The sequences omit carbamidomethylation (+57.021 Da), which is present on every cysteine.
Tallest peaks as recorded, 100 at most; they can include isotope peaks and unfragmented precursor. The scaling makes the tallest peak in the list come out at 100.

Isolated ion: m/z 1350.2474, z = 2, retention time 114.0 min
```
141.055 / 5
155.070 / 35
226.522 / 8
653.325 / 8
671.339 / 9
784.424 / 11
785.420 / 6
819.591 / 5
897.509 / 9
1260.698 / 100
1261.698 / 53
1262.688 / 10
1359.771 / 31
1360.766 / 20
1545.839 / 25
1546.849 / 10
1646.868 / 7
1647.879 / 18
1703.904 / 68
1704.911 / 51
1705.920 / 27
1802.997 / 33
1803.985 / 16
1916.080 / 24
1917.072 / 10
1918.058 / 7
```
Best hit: SLAAAGAEILVGTWVPALNIFETSLR (very likely, 90%)
Mass error: +4.0 ppm
Intensity explained: 84%
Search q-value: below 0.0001
Measured neutral mass: 2698.480 Da
Peak annotations:
y_11: 1260.698
y_12: 1359.771
y_13: 1545.839
y_14: 1646.868
y_15: 1703.904
y_16: 1802.997
y_17: 1916.080
b_8: 671.339
b_9: 784.424
b_10: 897.509
b_8-H2O: 653.325
y_11 13C: 1261.698
y_12 13C: 1360.766
y_13 13C: 1546.849
y_15 13C: 1704.911
y_15 13C2: 1705.920
y_16 13C: 1803.985
y_17 13C: 1917.072

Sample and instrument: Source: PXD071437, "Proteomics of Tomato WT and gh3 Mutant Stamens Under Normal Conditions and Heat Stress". Organism of origin: Solanum lycopersicum. Recorded for this sample: strain: Micro-Tom; material: stamens from 10 mm floral buds. The proteins were cleaved with trypsin. The spectra were recorded on Q Exactive.